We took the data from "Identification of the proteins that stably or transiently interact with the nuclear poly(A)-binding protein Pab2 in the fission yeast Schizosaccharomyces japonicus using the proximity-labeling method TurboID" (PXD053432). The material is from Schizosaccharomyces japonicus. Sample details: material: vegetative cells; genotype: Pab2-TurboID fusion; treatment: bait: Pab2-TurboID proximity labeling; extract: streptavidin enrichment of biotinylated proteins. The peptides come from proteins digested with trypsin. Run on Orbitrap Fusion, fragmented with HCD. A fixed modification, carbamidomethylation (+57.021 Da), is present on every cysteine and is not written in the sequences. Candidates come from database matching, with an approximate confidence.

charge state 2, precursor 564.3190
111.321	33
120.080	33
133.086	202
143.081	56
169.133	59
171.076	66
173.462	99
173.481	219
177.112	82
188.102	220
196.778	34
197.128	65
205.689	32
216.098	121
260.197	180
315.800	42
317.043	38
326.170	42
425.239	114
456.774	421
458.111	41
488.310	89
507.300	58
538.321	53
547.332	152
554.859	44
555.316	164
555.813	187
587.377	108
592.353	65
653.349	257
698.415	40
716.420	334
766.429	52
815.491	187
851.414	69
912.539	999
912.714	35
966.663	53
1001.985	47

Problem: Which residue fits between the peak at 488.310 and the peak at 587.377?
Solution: The interval measures 99.067 and matches valine (V), residue mass 99.068.

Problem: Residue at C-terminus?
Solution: Lysine (K)

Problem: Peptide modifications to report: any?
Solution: Nope.

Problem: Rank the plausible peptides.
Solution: NTPVEVIDLK, firm, 99%

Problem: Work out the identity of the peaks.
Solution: 260.197 [y2]; 488.310 [y4]; 587.377 [y5]; 716.420 [y6]; 815.491 [y7]; 912.539 [y8]; 456.774 [y8++]; 507.300 [y9++]; 216.098 [b2]; 698.415 [y6-H2O]; 851.414 [b8-NH3]; 188.102 [a2]; 555.316 [precursor-H2O++]; 169.133 [int PV-CO]; 197.128 [int PV]; 326.170 [int PVE]; 425.239 [int PVEV]; 538.321 [int PVEVI]; 653.349 [int PVEVID]; 555.813 [precursor-H2O++ iso1]

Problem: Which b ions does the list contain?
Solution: b2.